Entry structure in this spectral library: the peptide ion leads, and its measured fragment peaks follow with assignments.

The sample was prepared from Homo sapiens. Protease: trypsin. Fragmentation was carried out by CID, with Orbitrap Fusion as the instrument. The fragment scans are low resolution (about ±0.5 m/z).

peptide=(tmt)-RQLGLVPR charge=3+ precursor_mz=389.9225
m/z 140.1 (I 4)
m/z 143.1 (I 3)
m/z 158.1 (I 5)
m/z 172.7 (I 3)
m/z 175.1 (I 19) [y1+]
m/z 193.8 (I 12) [b1++]
m/z 202.3 (I 3)
m/z 207.3 (I 3)
m/z 212.2 (I 2)
m/z 213.2 (I 3)
m/z 230.3 (I 4)
m/z 237.2 (I 4)
m/z 240.8 (I 2)
m/z 243.9 (I 11)
m/z 249.1 (I 8)
m/z 255.2 (I 19) [y2-NH3+]
m/z 257.8 (I 15) [b2++]
m/z 268.7 (I 3)
m/z 272.2 (I 27) [y2+]
m/z 273.1 (I 4)
m/z 277.9 (I 3)
m/z 283.2 (I 3)
m/z 291.7 (I 3)
m/z 300.4 (I 7)
m/z 306.0 (I 13)
m/z 307.1 (I 3)
m/z 314.3 (I 3)
m/z 320.3 (I 4)
m/z 325.8 (I 2)
m/z 328.9 (I 3)
m/z 332.9 (I 3)
m/z 334.2 (I 5)
m/z 335.2 (I 2)
m/z 337.2 (I 4)
m/z 342.9 (I 15) [b4++]
m/z 344.3 (I 13)
m/z 345.2 (I 3)
m/z 347.2 (I 2)
m/z 354.4 (I 3)
m/z 360.3 (I 2)
m/z 362.3 (I 6)
m/z 369.0 (I 11)
m/z 370.1 (I 4)
m/z 370.7 (I 4)
m/z 371.3 (I 28) [y3+]
m/z 372.3 (I 10) [y3+ 13C]
m/z 373.2 (I 3)
m/z 375.1 (I 18)
m/z 376.3 (I 15)
m/z 378.5 (I 4)
m/z 380.7 (I 8)
m/z 381.3 (I 15)
m/z 382.8 (I 6)
m/z 384.1 (I 32) [p-H2O+++]
m/z 385.4 (I 10)
m/z 386.5 (I 3)
m/z 399.4 (I 28) [b5++]
m/z 434.3 (I 3)
m/z 435.1 (I 32)
m/z 448.0 (I 2)
m/z 449.0 (I 100) [b6++]
m/z 450.6 (I 3)
m/z 457.7 (I 2)
m/z 470.0 (I 3)
m/z 473.3 (I 22)
m/z 474.4 (I 4)
m/z 475.6 (I 2)
m/z 477.4 (I 2)
m/z 484.3 (I 19) [y4+]
m/z 485.3 (I 3) [y4+ 13C]
m/z 489.2 (I 3)
m/z 490.2 (I 2)
m/z 496.8 (I 3)
m/z 497.4 (I 47) [b7++]
m/z 498.5 (I 9)
m/z 499.2 (I 9)
m/z 506.2 (I 80)
m/z 507.4 (I 26)
m/z 520.3 (I 4)
m/z 521.4 (I 4)
m/z 535.4 (I 2)
m/z 536.4 (I 3)
m/z 541.4 (I 40) [y5+]
m/z 542.4 (I 7) [y5+ 13C]
m/z 576.1 (I 4)
m/z 604.4 (I 4)
m/z 605.3 (I 15)
m/z 610.4 (I 3)
m/z 621.4 (I 2)
m/z 622.4 (I 3)
m/z 623.4 (I 3)
m/z 650.4 (I 2)
m/z 654.4 (I 11) [y6+]
m/z 655.5 (I 3) [y6+ 13C]
m/z 667.4 (I 10)
m/z 668.4 (I 3)
m/z 780.4 (I 5)
m/z 782.2 (I 3)
m/z 783.0 (I 2)
m/z 797.3 (I 5)
Reliability: 0.99

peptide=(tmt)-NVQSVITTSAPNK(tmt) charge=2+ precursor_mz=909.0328
m/z 316.3 (I 4) [a1+]
m/z 344.3 (I 17) [b1+]
m/z 345.2 (I 5)
m/z 376.4 (I 17) [y1+]
m/z 377.4 (I 4) [y1+ 13C]
m/z 415.4 (I 10)
m/z 443.3 (I 23) [b2+]
m/z 444.4 (I 7) [b2+ 13C]
m/z 490.4 (I 4) [y2+]
m/z 543.4 (I 4) [a3+]
m/z 570.4 (I 5) [y3-NH3+]
m/z 571.4 (I 28) [b3+]
m/z 572.4 (I 10) [b3+ 13C]
m/z 587.4 (I 100) [y3+]
m/z 588.5 (I 54)
m/z 630.4 (I 4) [a4+]
m/z 640.4 (I 7)
m/z 641.3 (I 5)
m/z 658.4 (I 62) [y4+ or b4+]
m/z 659.4 (I 28)
m/z 711.3 (I 4)
m/z 729.4 (I 11) [a5+]
m/z 730.6 (I 8)
m/z 739.3 (I 14) [b5-H2O+]
m/z 740.4 (I 12)
m/z 741.6 (I 3)
m/z 745.3 (I 27) [y5+]
m/z 746.3 (I 18)
m/z 757.4 (I 50) [b5+]
m/z 758.4 (I 33)
m/z 759.6 (I 6)
m/z 830.7 (I 7)
m/z 832.0 (I 5)
m/z 842.5 (I 5) [a6+]
m/z 843.4 (I 3)
m/z 846.3 (I 24) [y6+]
m/z 847.4 (I 21)
m/z 848.6 (I 3)
m/z 855.8 (I 4)
m/z 870.4 (I 40) [b6+]
m/z 871.5 (I 40)
m/z 873.2 (I 6)
m/z 874.6 (I 3)
m/z 877.0 (I 8)
m/z 878.5 (I 15)
m/z 882.6 (I 5)
m/z 885.9 (I 6)
m/z 887.2 (I 21)
m/z 888.2 (I 7)
m/z 891.7 (I 20)
m/z 894.6 (I 5)
m/z 900.2 (I 18) [p-H2O++]
m/z 901.1 (I 25)
m/z 927.3 (I 3)
m/z 928.4 (I 3)
m/z 930.4 (I 5) [y7-NH3+]
m/z 947.3 (I 41) [y7+]
m/z 948.6 (I 53)
m/z 953.3 (I 4)
m/z 954.5 (I 7) [b7-NH3+]
m/z 971.3 (I 14) [b7+]
m/z 972.3 (I 24)
m/z 1011.3 (I 3)
m/z 1054.3 (I 9)
m/z 1055.5 (I 16) [b8-NH3+]
m/z 1060.3 (I 35) [y8+]
m/z 1061.6 (I 55)
m/z 1072.3 (I 7)
m/z 1073.4 (I 12)
m/z 1123.3 (I 4)
m/z 1124.4 (I 5)
m/z 1141.3 (I 11)
m/z 1142.3 (I 18)
m/z 1143.3 (I 4)
m/z 1159.4 (I 18) [b9+ or y9+]
m/z 1160.6 (I 29)
m/z 1212.4 (I 26)
m/z 1213.4 (I 47)
m/z 1214.4 (I 13)
m/z 1230.4 (I 11) [b10+]
m/z 1231.4 (I 18)
m/z 1232.4 (I 4)
m/z 1246.4 (I 15) [y10+]
m/z 1247.4 (I 28)
m/z 1248.3 (I 6)
m/z 1357.6 (I 5) [y11-NH3+]
m/z 1358.7 (I 7)
m/z 1374.7 (I 12) [y11+]
m/z 1375.6 (I 24)
m/z 1376.5 (I 3)
m/z 1442.8 (I 7)
m/z 1460.9 (I 3)
m/z 1473.8 (I 3) [y12+]
m/z 1474.8 (I 11)
m/z 1589.0 (I 9)
m/z 1660.0 (I 14)
m/z 1661.0 (I 16)
m/z 1662.1 (I 13)
m/z 1663.0 (I 14)
m/z 1664.0 (I 10)
Reliability: 0.99

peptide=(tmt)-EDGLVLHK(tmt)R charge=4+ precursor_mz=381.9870
m/z 110.1 (I 3) [immonium H]
m/z 175.2 (I 2)
m/z 240.1 (I 1)
m/z 246.2 (I 8)
m/z 247.2 (I 1)
m/z 248.4 (I 5)
m/z 253.1 (I 1)
m/z 266.3 (I 1)
m/z 317.6 (I 5)
m/z 323.1 (I 7)
m/z 325.9 (I 3)
m/z 332.4 (I 39) [y6+++]
m/z 334.9 (I 7)
m/z 338.4 (I 1)
m/z 346.9 (I 8)
m/z 359.2 (I 8) [b1+]
m/z 360.3 (I 1) [b1+ 13C]
m/z 361.5 (I 2)
m/z 364.3 (I 2)
m/z 365.2 (I 1)
m/z 366.6 (I 2)
m/z 367.4 (I 3)
m/z 369.9 (I 1)
m/z 370.7 (I 58)
m/z 372.0 (I 2)
m/z 372.9 (I 14)
m/z 377.5 (I 24) [p-H2O++++]
m/z 389.7 (I 9) [y8+++]
m/z 412.1 (I 6)
m/z 415.3 (I 14)
m/z 416.2 (I 30)
m/z 417.3 (I 6)
m/z 418.1 (I 6)
m/z 421.2 (I 3)
m/z 426.6 (I 4)
m/z 427.3 (I 7)
m/z 429.4 (I 100)
m/z 451.2 (I 3)
m/z 456.7 (I 6)
m/z 457.8 (I 4)
m/z 474.2 (I 6) [b2+]
m/z 484.0 (I 4)
m/z 498.2 (I 13) [y6++]
m/z 513.3 (I 3)
m/z 514.3 (I 1)
m/z 531.2 (I 25) [b3+]
m/z 532.3 (I 6)
m/z 584.3 (I 2)
Reliability: 0.95

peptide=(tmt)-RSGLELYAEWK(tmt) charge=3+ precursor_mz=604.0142
m/z 230.2 (I 6)
m/z 273.2 (I 7)
m/z 298.2 (I 6)
m/z 372.9 (I 10)
m/z 376.3 (I 64) [y1+]
m/z 377.3 (I 11) [y1+ 13C]
m/z 386.9 (I 29) [b5++]
m/z 391.7 (I 7)
m/z 400.8 (I 61)
m/z 406.3 (I 6)
m/z 429.2 (I 8)
m/z 443.3 (I 28) [b6++]
m/z 446.3 (I 7)
m/z 451.3 (I 18)
m/z 455.9 (I 29)
m/z 473.6 (I 11)
m/z 474.4 (I 11)
m/z 475.3 (I 6)
m/z 489.3 (I 9)
m/z 491.5 (I 8)
m/z 497.2 (I 14)
m/z 503.3 (I 24)
m/z 505.5 (I 9)
m/z 506.3 (I 100)
m/z 511.0 (I 23)
m/z 525.0 (I 81) [b7++]
m/z 528.1 (I 8)
m/z 530.6 (I 6)
m/z 533.7 (I 6)
m/z 538.2 (I 8)
m/z 539.4 (I 8)
m/z 543.3 (I 7)
m/z 545.5 (I 20)
m/z 546.7 (I 14)
m/z 551.2 (I 10)
m/z 553.6 (I 8)
m/z 554.7 (I 7)
m/z 555.5 (I 7)
m/z 558.6 (I 8)
m/z 559.3 (I 7)
m/z 560.5 (I 73) [b8++]
m/z 562.3 (I 57) [y2+]
m/z 563.5 (I 16) [y2+ 13C]
m/z 567.6 (I 6)
m/z 568.5 (I 8)
m/z 569.4 (I 10)
m/z 571.2 (I 37)
m/z 572.0 (I 24)
m/z 573.3 (I 11)
m/z 574.0 (I 9)
m/z 576.4 (I 6)
m/z 577.3 (I 17)
m/z 581.0 (I 6)
m/z 582.3 (I 31)
m/z 583.4 (I 11)
m/z 586.5 (I 31)
m/z 587.7 (I 8)
m/z 588.3 (I 6)
m/z 589.4 (I 32)
m/z 592.2 (I 33)
m/z 593.5 (I 8)
m/z 595.1 (I 27)
m/z 598.2 (I 26) [p-H2O+++]
m/z 611.1 (I 14)
m/z 622.3 (I 6)
m/z 625.0 (I 90) [b9++]
m/z 636.7 (I 8)
m/z 640.4 (I 6)
m/z 644.3 (I 6)
m/z 654.7 (I 19)
m/z 660.6 (I 11)
m/z 667.8 (I 7)
m/z 673.9 (I 20)
m/z 686.2 (I 6)
m/z 689.4 (I 8)
m/z 691.6 (I 43) [y3+]
m/z 693.4 (I 10)
m/z 703.8 (I 32)
m/z 709.8 (I 7)
m/z 717.9 (I 55) [b10++]
m/z 726.6 (I 11)
m/z 762.3 (I 32) [y4+]
m/z 763.3 (I 7) [y4+ 13C]
m/z 772.6 (I 10) [b5+]
m/z 782.6 (I 7)
m/z 793.3 (I 8)
m/z 800.4 (I 79)
m/z 811.3 (I 18)
m/z 826.7 (I 31)
m/z 827.6 (I 16)
m/z 828.6 (I 25)
m/z 868.3 (I 7)
m/z 885.3 (I 12)
m/z 901.3 (I 13)
m/z 910.2 (I 15)
m/z 925.3 (I 9)
m/z 1011.4 (I 29)
m/z 1038.2 (I 6)
m/z 1048.2 (I 6)
m/z 1049.2 (I 7)
Reliability: 0.98